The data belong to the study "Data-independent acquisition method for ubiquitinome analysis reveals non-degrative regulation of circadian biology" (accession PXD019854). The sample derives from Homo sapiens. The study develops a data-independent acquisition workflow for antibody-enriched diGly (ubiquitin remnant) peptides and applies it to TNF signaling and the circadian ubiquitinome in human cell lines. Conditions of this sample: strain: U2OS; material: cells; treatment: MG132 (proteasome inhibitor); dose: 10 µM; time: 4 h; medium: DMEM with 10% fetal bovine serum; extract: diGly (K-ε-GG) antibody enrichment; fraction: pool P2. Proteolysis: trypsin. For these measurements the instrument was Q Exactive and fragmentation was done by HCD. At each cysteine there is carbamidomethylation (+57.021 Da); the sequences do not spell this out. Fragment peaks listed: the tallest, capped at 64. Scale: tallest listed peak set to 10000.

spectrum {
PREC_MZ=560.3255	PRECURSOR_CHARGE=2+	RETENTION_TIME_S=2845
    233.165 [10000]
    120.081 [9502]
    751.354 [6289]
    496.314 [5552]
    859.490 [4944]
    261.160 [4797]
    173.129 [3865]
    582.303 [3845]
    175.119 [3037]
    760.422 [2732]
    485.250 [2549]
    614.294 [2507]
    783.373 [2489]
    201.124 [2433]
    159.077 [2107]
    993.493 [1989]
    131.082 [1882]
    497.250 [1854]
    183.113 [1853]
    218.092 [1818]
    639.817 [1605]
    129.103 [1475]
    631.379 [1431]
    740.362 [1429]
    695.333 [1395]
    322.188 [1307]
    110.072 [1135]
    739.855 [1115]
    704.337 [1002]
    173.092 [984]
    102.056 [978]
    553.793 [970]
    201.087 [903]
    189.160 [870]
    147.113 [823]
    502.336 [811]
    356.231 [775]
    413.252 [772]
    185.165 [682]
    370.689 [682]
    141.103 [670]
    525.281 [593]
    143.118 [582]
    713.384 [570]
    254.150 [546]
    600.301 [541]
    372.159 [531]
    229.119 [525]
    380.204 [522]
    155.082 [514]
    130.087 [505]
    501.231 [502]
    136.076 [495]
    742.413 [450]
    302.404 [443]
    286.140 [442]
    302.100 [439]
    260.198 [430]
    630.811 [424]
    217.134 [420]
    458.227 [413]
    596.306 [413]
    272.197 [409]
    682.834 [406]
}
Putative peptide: FLVEEK[GG]IK (firm, 99%)
Theoretical neutral mass: 1118.6336 Da; Explained intensity: 37%; Cleavages seen: 6 of 7; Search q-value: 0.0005; Source protein: Ubiquitin carboxyl-terminal hydrolase 5 (USP5, P45974); Taxon: Homo sapiens; Order not shown by the fragments: F1-L2
Peak labels: 147.113 = y1 | 260.198 = y2 | 502.336 = y3 | 631.379 = y4 | 760.422 = y5 | 859.490 = y6 | 261.160 = b2 | 129.103 = y1-H2O | 130.087 = y1-NH3 | 742.413 = y5-H2O | 600.301 = b5-H2O | 233.165 = a2 | 501.231 = internal-EEK[GG] | 102.056 = imm(E) | 120.081 = imm(F)